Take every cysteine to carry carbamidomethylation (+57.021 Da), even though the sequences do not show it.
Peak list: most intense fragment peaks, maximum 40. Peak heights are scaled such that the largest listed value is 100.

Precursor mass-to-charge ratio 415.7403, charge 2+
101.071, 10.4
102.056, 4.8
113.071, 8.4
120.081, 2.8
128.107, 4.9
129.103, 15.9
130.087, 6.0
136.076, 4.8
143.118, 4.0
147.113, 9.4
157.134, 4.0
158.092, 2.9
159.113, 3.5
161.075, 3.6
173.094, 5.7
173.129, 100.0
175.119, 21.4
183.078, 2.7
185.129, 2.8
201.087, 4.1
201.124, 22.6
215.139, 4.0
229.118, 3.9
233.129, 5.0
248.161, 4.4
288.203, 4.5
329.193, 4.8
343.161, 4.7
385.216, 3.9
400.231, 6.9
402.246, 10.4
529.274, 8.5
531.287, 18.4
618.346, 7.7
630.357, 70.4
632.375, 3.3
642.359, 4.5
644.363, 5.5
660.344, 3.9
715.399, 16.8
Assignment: TVVENIR - 99%
Formula: C35H63N11O12
Monoisotopic mass: 829.4658 Da
Precursor mass error: +0.3 ppm
Cleavages seen: 5 of 6
Species: Homo sapiens
Observed mass: 829.466 Da
Ion assignments:
101.071, 10.4 (n/a)
102.056, 4.8 (imm(E))
113.071, 8.4 (n/a)
120.081, 2.8 (n/a)
128.107, 4.9 (n/a)
129.103, 15.9 (n/a)
130.087, 6.0 (n/a)
136.076, 4.8 (n/a)
143.118, 4.0 (n/a)
147.113, 9.4 (n/a)
157.134, 4.0 (n/a)
158.092, 2.9 (y1-NH3)
159.113, 3.5 (n/a)
161.075, 3.6 (n/a)
173.094, 5.7 (n/a)
173.129, 100.0 (a2)
175.119, 21.4 (y1)
183.078, 2.7 (n/a)
185.129, 2.8 (n/a)
201.087, 4.1 (n/a)
201.124, 22.6 (b2)
215.139, 4.0 (n/a)
229.118, 3.9 (int. VE)
233.129, 5.0 (n/a)
248.161, 4.4 (n/a)
288.203, 4.5 (y2)
329.193, 4.8 (n/a)
343.161, 4.7 (int. VEN)
385.216, 3.9 (y3-NH3)
400.231, 6.9 (n/a)
402.246, 10.4 (y3)
529.274, 8.5 (n/a)
531.287, 18.4 (y4)
618.346, 7.7 (n/a)
630.357, 70.4 (y5)
632.375, 3.3 (n/a)
642.359, 4.5 (n/a)
644.363, 5.5 (n/a)
660.344, 3.9 (n/a)
715.399, 16.8 (n/a)

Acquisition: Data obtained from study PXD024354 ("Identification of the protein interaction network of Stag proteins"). Sample: Homo sapiens. Sample conditions: strain: HCT116 RAD21-mAID-mClover OsTIR1; material: chromatin-bound protein immunoprecipitate. Proteins were proteolysed with trypsin. Source instrument: Q Exactive. Charge deconvolution was applied to those fragments whose charge was readable.